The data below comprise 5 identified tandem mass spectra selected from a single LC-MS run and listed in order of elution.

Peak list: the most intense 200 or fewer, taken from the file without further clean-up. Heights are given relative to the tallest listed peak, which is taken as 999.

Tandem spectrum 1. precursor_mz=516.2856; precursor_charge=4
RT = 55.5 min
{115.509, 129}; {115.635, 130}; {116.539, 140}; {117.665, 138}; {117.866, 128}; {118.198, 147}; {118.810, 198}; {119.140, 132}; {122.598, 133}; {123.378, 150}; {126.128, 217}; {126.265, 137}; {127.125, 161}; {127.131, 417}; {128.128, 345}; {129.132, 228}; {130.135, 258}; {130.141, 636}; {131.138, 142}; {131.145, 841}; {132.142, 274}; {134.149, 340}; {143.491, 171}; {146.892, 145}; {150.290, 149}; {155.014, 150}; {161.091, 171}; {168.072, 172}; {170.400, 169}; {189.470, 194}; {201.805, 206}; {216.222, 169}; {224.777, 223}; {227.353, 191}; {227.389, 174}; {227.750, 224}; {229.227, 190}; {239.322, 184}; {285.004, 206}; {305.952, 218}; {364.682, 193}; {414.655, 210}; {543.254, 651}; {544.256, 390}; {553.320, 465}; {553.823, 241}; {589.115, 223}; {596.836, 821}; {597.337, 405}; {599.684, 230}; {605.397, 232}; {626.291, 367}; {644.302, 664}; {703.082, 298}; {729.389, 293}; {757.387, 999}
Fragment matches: 605.397 is y(3), 553.320 is y(7)++, 596.836 is y(8)++, 543.254 is b(5), 644.302 is b(6), 757.387 is b(7), 626.291 is b(6)-H2O, 729.389 is a(7), 126.128 is reporter ion, 127.125 is reporter ion, 127.131 is reporter ion, 128.128 is reporter ion, 129.132 is reporter ion, 130.135 is reporter ion, 130.141 is reporter ion, 131.138 is reporter ion, 131.145 is reporter ion, 132.142 is reporter ion, 134.149 is reporter ion, 544.256 is b(5) M+1, 553.823 is y(7)++ M+1, 597.337 is y(8)++ M+1
Plausible peptides:
1) SSRPDTLLSSEQRPGK(tmtpro)	90%

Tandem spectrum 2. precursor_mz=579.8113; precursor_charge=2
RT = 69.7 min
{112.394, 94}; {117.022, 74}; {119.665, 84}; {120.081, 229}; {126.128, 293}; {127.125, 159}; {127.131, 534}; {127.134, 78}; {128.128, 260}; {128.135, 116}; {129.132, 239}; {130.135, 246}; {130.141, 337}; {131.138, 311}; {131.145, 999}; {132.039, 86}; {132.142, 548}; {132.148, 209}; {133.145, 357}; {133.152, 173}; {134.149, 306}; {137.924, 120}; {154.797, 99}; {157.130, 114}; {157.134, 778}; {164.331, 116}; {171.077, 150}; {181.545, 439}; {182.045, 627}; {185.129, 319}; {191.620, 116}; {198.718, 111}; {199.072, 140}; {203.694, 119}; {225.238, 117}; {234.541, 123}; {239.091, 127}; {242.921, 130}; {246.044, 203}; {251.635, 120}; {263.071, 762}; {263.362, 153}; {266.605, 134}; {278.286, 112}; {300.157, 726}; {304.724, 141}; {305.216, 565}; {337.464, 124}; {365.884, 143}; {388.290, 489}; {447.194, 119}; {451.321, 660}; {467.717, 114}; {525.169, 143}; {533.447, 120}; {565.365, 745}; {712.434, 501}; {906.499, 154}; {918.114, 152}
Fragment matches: 451.321 is y(1), 565.365 is y(2), 712.434 is y(3), 185.129 is b(2), 300.157 is b(3), 447.194 is b(4), 157.134 is a(2), 120.081 is F immonium, 305.216 is intact tag, 126.128 is reporter ion, 127.125 is reporter ion, 127.131 is reporter ion, 127.134 is reporter ion, 128.128 is reporter ion, 128.135 is reporter ion, 129.132 is reporter ion, 130.135 is reporter ion, 130.141 is reporter ion, 131.138 is reporter ion, 131.145 is reporter ion, 132.142 is reporter ion, 132.148 is reporter ion, 133.145 is reporter ion, 133.152 is reporter ion, 134.149 is reporter ion
Plausible peptides:
1) AIDM(ox)FNK(tmtpro)	99%

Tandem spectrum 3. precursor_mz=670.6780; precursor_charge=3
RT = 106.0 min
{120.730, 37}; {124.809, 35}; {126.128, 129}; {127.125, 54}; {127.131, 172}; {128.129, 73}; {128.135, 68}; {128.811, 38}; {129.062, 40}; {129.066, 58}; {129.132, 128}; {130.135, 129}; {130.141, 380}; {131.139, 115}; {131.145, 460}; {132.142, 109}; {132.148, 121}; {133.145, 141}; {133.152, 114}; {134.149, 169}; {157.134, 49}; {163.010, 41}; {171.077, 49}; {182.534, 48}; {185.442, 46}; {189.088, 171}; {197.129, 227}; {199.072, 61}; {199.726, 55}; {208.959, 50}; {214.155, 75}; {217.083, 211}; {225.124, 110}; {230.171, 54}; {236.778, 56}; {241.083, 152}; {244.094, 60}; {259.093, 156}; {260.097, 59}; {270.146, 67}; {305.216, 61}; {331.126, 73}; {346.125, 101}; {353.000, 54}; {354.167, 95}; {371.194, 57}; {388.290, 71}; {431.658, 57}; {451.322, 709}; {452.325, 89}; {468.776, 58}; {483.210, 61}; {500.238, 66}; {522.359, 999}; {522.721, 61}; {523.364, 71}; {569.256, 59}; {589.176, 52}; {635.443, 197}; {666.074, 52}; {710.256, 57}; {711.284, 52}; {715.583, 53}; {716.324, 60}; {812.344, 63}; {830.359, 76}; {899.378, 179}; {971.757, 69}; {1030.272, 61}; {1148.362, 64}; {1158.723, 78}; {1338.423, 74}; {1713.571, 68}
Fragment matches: 451.322 is y(1), 522.359 is y(2), 635.443 is y(3), 371.194 is b(3), 500.238 is b(4), 830.359 is b(7), 225.124 is b(2)-NH3, 354.167 is b(3)-NH3, 483.210 is b(4)-NH3, 569.256 is b(5)-H2O, 812.344 is b(7)-H2O, 899.378 is b(8)-H2O, 214.155 is a(2), 189.088 is ES-CO internal, 199.072 is ES-H2O internal, 217.083 is ES internal, 241.083 is EE-H2O internal, 244.094 is QD internal, 259.093 is EE internal, 331.126 is SQD internal, 346.125 is EES internal, 305.216 is intact tag, 126.128 is reporter ion, 127.125 is reporter ion, 127.131 is reporter ion, 128.129 is reporter ion, 128.135 is reporter ion, 129.132 is reporter ion, 130.135 is reporter ion, 130.141 is reporter ion, 131.139 is reporter ion, 131.145 is reporter ion, 132.142 is reporter ion, 132.148 is reporter ion, 133.145 is reporter ion, 133.152 is reporter ion, 134.149 is reporter ion, 260.097 is EE internal M+1, 452.325 is y(1) M+1, 523.364 is y(2) M+1
Plausible peptides:
1) QLEESQDSLSEELAK(tmtpro)	90%

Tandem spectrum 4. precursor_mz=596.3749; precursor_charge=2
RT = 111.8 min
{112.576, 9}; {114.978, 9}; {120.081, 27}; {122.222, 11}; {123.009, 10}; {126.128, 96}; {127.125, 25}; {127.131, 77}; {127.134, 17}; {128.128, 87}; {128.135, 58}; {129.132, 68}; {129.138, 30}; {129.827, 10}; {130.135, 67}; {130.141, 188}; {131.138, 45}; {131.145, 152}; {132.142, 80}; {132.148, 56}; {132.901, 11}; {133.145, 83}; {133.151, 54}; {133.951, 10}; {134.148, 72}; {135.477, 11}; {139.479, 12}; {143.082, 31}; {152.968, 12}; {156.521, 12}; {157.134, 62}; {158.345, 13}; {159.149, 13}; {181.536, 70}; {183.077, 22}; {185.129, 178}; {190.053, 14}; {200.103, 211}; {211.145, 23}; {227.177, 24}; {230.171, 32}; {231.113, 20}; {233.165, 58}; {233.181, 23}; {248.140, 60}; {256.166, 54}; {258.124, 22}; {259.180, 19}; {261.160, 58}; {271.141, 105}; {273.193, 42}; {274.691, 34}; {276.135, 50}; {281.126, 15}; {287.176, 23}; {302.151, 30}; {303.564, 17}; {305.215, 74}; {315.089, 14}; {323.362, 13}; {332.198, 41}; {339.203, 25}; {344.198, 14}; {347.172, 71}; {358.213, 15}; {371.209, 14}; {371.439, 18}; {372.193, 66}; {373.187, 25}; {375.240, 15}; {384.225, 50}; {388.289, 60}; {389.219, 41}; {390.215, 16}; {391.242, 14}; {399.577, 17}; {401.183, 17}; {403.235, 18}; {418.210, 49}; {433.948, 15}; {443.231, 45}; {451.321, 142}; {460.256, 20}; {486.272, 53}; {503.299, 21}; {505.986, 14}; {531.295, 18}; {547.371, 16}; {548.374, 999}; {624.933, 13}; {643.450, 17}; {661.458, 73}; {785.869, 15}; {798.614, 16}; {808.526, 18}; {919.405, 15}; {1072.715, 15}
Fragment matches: 451.321 is y(1), 548.374 is y(2), 661.458 is y(3), 808.526 is y(4), 185.129 is b(2), 256.166 is b(3), 384.225 is b(4), 531.295 is b(5), 643.450 is y(3)-H2O, 157.134 is a(2), 503.299 is a(5), 143.082 is AA internal, 200.103 is AQ internal, 211.145 is IP internal, 233.165 is FI-CO internal, 248.140 is QF-CO internal, 261.160 is FI internal, 271.141 is AAQ internal, 276.135 is QF internal, 347.172 is AQF internal, 358.213 is FIP internal, 389.219 is QFI internal, 418.210 is AAQF internal, 460.256 is AQFI internal, 486.272 is QFIP internal, 120.081 is F immonium, 305.215 is intact tag, 126.128 is reporter ion, 127.125 is reporter ion, 127.131 is reporter ion, 127.134 is reporter ion, 128.128 is reporter ion, 128.135 is reporter ion, 129.132 is reporter ion, 129.138 is reporter ion, 130.135 is reporter ion, 130.141 is reporter ion, 131.138 is reporter ion, 131.145 is reporter ion, 132.142 is reporter ion, 132.148 is reporter ion, 133.145 is reporter ion, 133.151 is reporter ion, 134.148 is reporter ion
Plausible peptides:
1) LAAQFIPK(tmtpro)	99%

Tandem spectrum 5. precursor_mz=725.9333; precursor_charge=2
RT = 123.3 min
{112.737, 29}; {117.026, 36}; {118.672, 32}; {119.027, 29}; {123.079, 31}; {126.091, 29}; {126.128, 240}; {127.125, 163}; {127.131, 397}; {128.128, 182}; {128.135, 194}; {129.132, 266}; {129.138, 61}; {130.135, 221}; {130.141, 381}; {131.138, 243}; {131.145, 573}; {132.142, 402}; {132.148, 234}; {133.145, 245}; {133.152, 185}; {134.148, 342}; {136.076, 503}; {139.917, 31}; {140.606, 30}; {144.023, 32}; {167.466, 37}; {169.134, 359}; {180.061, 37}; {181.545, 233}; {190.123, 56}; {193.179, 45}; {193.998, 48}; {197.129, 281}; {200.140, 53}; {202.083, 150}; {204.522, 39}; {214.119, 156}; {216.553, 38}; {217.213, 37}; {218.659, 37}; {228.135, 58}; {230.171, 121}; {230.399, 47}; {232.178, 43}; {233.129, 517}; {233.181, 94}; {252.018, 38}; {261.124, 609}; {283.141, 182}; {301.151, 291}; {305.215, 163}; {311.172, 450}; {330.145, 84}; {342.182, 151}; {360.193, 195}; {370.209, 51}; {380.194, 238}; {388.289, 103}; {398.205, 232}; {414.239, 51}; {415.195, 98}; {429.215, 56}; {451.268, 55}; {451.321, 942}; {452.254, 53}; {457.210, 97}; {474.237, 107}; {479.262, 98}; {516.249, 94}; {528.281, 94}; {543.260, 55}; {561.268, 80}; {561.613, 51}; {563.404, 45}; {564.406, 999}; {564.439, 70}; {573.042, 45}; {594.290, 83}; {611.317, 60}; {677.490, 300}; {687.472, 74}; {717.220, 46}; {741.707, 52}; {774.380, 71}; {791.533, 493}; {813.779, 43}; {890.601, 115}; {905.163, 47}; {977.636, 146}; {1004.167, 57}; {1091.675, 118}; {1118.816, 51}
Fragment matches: 451.321 is y(1), 564.406 is y(2), 677.490 is y(3), 791.533 is y(4), 890.601 is y(5), 977.636 is y(6), 1091.675 is y(7), 261.124 is b(2), 360.193 is b(3), 474.237 is b(4), 561.268 is b(5), 774.380 is b(7), 342.182 is b(3)-H2O, 457.210 is b(4)-NH3, 543.260 is b(5)-H2O, 233.129 is a(2), 169.134 is PV-CO internal, 197.129 is PV internal, 200.140 is NI-CO internal, 202.083 is NS internal, 214.119 is VN internal, 228.135 is NI internal, 283.141 is VNS-H2O internal, 301.151 is VNS internal, 311.172 is PVN internal, 398.205 is PVNS internal, 414.239 is SVNI internal, 415.195 is NSVN internal, 611.317 is PVNSVN internal, 136.076 is Y immonium, 305.215 is intact tag, 126.128 is reporter ion, 127.125 is reporter ion, 127.131 is reporter ion, 128.128 is reporter ion, 128.135 is reporter ion, 129.132 is reporter ion, 129.138 is reporter ion, 130.135 is reporter ion, 130.141 is reporter ion, 131.138 is reporter ion, 131.145 is reporter ion, 132.142 is reporter ion, 132.148 is reporter ion, 133.145 is reporter ion, 133.152 is reporter ion, 134.148 is reporter ion
Plausible peptides:
1) YPVNSVNILK(tmtpro)	99%

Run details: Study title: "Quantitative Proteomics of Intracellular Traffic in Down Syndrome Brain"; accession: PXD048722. Species of origin: Mus musculus. Experimental condition: strain: Ts65Dn x B6C3F1 offspring; material: cerebral cortex synaptic fraction; extract: Triton-insoluble synaptic fraction. Proteolysis: trypsin. Instrument = Orbitrap Fusion.